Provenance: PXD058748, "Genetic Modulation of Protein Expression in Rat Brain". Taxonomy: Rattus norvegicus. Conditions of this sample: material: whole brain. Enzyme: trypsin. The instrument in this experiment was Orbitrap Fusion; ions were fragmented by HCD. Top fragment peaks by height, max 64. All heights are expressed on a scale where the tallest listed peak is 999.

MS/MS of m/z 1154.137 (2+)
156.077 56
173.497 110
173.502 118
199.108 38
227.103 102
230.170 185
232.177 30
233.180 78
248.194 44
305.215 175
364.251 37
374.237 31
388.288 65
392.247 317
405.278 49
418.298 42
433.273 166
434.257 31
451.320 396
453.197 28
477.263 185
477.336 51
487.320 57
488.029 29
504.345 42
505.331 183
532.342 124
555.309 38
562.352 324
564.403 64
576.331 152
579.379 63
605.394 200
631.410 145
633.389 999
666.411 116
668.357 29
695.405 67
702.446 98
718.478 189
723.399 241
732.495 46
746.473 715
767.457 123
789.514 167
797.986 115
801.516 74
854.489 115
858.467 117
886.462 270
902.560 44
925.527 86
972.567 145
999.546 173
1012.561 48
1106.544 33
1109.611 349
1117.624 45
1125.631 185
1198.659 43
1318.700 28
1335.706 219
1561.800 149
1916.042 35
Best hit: [+304.2071]-SIGALPEPEPSASTSQK[+304.2071]
Assignment confidence: 0.99
PTMs: a TMTpro tag on the N-terminus and a TMTpro tag on K17; Elemental formula: C88[13C]14H169N21[15N]4O34; Intensity explained: 61%; Backbone bonds with an ion: 14 of 16; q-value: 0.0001; Organism: Rattus norvegicus
Fragment ions:
m/z 199.108: int(PE-CO)
m/z 227.103: int(PE)
m/z 305.215: tag ion
m/z 364.251: a1
m/z 392.247: b1
m/z 451.320: y1
m/z 453.197: int(PEPE)
m/z 477.336: a2
m/z 487.320: b2-H2O
m/z 505.331: b2
m/z 555.309: y8++
m/z 562.352: b3
m/z 579.379: y2
m/z 605.394: a4
m/z 633.389: b4
m/z 666.411: y3
m/z 668.357: y10++
m/z 718.478: a5
m/z 746.473: b5
m/z 767.457: y4
m/z 854.489: y5
m/z 925.527: y6
m/z 972.567: b7
m/z 1012.561: y7
m/z 1109.611: y8
m/z 1198.659: b9
m/z 1335.706: y10
m/z 1561.800: y12
m/z 1916.042: y16